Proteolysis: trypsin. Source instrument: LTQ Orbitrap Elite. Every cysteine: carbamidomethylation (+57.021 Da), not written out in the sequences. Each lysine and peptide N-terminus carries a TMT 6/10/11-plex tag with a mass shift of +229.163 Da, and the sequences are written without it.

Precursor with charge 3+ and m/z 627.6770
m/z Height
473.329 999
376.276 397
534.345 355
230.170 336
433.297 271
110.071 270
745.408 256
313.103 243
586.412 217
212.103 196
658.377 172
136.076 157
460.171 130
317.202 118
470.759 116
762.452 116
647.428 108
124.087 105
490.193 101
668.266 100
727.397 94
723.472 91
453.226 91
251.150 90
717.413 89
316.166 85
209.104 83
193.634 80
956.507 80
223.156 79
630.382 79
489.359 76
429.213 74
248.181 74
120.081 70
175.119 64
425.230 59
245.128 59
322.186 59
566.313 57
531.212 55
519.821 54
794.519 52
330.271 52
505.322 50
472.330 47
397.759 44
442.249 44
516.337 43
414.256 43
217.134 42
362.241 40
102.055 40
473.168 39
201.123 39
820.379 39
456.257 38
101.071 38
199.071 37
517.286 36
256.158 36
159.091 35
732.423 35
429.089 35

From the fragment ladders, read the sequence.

The precursor ion at m/z 627.6770 carries charge 3+, so its neutral mass is 1880.009 Da.

Reading from the C-terminal end, the y series starts at water plus a proton (19.018):
y1 376.276: +357.258 = K(+229.16)
y2 433.297: +57.021 = G
y3 534.345: +101.048 = T
y4 647.428: +113.083 = L/I
y5 762.452: +115.024 = D
From the end of the y ladder to the whole peptide (MH+): 1118.56 = an unread stretch

b series from the N-terminal end, starting value H+ (1.007):
b1 317.202: +316.195 = S with the terminal +229.16
b2 414.256: +97.054 = P
b4 658.377: +244.121 = a gap, perhaps F + P, or L/I + M
b5 745.408: +87.031 = S
b7 956.507: +211.099 = a gap, perhaps N + P

Across the two ladders, b 956.507 to the complement of y 762.452: 163.06 = Y

So far the sequence reads SP{244.121}S{211.099}YDLTGK, with masses in place of the unread parts. L is written for L/I.

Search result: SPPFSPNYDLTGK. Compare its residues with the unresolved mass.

- PF: calculated 244.121, observed 244.121
- PN: calculated 211.096, observed 211.099
Calculated mass 1880.009 Da; observed 1880.009 Da.

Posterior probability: 0.99
Labelled peaks: 376.276 = y1 | 433.297 = y2 | 534.345 = y3 | 647.428 = y4 | 762.452 = y5 | 317.202 = b1 | 414.256 = b2 | 658.377 = b4 | 745.408 = b5 | 956.507 = b7 | 516.337 = y3-H2O | 727.397 = b5-H2O | 630.382 = a4 | 717.413 = a5 | 429.213 = internal PPFS | 490.193 = internal PNYD | 120.081 = immonium F | 136.076 = immonium Y | 230.170 = intact tag